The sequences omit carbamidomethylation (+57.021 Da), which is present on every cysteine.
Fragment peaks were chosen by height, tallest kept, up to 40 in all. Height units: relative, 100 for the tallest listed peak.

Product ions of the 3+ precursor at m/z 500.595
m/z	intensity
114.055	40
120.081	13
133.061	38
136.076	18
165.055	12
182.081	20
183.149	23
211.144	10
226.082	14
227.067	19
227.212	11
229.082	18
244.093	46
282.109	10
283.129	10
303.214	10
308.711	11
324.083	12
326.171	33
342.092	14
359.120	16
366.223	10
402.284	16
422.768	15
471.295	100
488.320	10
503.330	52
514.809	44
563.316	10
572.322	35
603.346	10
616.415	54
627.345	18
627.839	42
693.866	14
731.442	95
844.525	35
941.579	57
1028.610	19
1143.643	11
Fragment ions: 303.214 is y2 +RK, 402.284 is y3 +V, 503.330 is y4 +T, 616.415 is y5 +L, 308.711 is y5^2, 731.442 is y6 +D, 366.223 is y6^2, 844.525 is y7 +L, 422.768 is y7^2, 941.579 is y8 +P, 471.295 is y8^2, 1028.610 is y9 +S, 514.809 is y9^2, 1143.643 is y10 +D, 572.322 is y10^2, 693.866 is y12^2 +DQ, 114.055 is b1 +(ac)-A, 229.082 is b2 +D, 563.316 is y10-H2O^2, 627.345 is y11-H2O^2, 627.839 is y11-NH3^2, 183.149 is int PL-CO, 211.144 is int PL, 244.093 is int DQ, 326.171 is int PLD, 359.120 is int DQD
Leading candidate: (ac)-ADQDSPLDLTVRK
Posterior probability: 0.99
PTMs: acetylation on the N-terminus
Elemental formula: C63H106N18O24
Matched intensity: 80%
Protein's organism: Homo sapiens
Order not fixed by the main ion series: R12-K13

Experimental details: Sample from Homo sapiens. Fragmentation type: HCD.